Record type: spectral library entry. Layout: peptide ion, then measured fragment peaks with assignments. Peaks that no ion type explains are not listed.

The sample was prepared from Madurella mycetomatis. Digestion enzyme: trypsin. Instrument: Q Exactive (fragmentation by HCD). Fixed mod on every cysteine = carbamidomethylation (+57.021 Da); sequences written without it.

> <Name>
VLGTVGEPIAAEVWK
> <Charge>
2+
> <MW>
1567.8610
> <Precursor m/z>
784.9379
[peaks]
{147.112, 126} y(1)
{159.076, 157} internal-GT
{159.091, 193} W immonium
{183.149, 284} internal-PI-28
{185.165, 999} a(2)
{187.071, 149} internal-GE
{211.143, 270} internal-PI
{213.159, 599} b(2)
{254.149, 332} internal-LGT-18
{270.181, 200} b(3)
{272.123, 198} internal-AAE
{272.160, 189} internal-LGT
{282.181, 383} internal-PIA
{284.125, 142} internal-GEP
{333.191, 433} y(2)
{353.219, 780} b(4)-18
{371.190, 136} internal-AAEV
{432.257, 265} y(3)
{482.259, 720} internal-PIAAE
{561.302, 221} y(4)
{581.329, 489} internal-PIAAEV
{632.337, 283} y(5)
{638.351, 164} b(7)-18
{703.376, 316} y(6)
{913.512, 794} y(8)
{1099.576, 346} y(10)
{1198.650, 189} y(11)
{1356.718, 154} y(13)
ID confidence: confident

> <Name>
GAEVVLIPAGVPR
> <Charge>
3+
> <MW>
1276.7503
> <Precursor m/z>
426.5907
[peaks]
{141.102, 158} internal-PA-28
{158.092, 83} y(1)-17
{169.097, 160} internal-PA
{175.119, 102} y(1)
{185.165, 58} internal-VL-28
{197.129, 70} internal-VP
{201.088, 77} internal-AE
{201.122, 108} internal-EV-28
{213.160, 75} internal-VL
{226.118, 243} internal-PAG
{229.118, 161} internal-EV
{255.145, 420} y(2)-17
{258.108, 319} b(3)
{272.172, 197} y(2)
{298.679, 149} y(6)^2+
{300.155, 61} internal-AEV
{325.186, 68} internal-PAGV
{328.186, 57} internal-EVV
{329.182, 69} a(4)
{357.176, 288} b(4)
{428.261, 432} y(4)
{456.246, 66} b(5)
{499.298, 749} y(5)
{579.329, 71} y(6)-17
{596.350, 999} y(6)
ID confidence: confident